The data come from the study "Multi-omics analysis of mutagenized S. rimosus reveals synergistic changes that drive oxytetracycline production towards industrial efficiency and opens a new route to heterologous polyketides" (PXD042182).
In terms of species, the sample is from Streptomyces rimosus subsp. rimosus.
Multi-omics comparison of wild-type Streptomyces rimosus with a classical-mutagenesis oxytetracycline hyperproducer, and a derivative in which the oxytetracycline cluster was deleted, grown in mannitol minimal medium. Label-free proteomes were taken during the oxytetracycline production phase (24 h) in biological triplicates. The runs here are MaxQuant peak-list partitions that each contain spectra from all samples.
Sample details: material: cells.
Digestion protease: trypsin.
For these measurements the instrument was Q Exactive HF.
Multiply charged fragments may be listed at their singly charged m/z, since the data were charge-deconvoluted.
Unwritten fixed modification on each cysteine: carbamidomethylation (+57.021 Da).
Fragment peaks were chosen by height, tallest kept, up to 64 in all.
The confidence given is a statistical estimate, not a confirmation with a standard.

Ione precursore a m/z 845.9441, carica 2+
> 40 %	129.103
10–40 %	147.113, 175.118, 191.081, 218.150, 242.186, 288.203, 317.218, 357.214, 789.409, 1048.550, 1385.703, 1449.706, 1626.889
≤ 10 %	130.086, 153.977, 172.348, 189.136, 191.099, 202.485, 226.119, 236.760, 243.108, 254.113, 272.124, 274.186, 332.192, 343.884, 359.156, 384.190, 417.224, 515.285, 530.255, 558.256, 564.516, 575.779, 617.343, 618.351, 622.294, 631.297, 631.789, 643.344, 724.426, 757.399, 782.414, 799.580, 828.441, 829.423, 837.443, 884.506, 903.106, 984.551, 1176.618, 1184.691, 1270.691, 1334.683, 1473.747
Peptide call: IKDSAQTM(+15.99)QNQLVAK (99%)
Chemical formula: C70H123N21O25S | Calculated mass: 1689.8720 Da | Precursor error: +1.0 ppm | Bond coverage: 9 of 14 | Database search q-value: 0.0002 | From protein: Tellurite resistance protein TerB (SRIMR7_20440, A0ABY3Z327) | Position in protein: 7-21 | Protein's organism: Streptomyces rimosus | Observed mass: 1689.874 Da | Order not fixed by the main ion series: S4-A5, T7-Q11
Fragment annotation:
ion	m/z
y1-H2O+	129.103
y1-NH3+	130.086
y1+	147.113
y2+	218.150
b2+	242.186
y3+	317.218
b3+	357.214
b5+	515.285
b10-H2O++	558.256
b11-H2O++	622.294
b11++	631.297
b6+	643.344
y14++	789.409
p-NH3++	837.443
y9-CH4SO+	984.551
y9+	1048.550
y10+	1176.618
y12+	1334.683
y13-CH4SO+	1385.703
y13+	1449.706
b13+	1473.747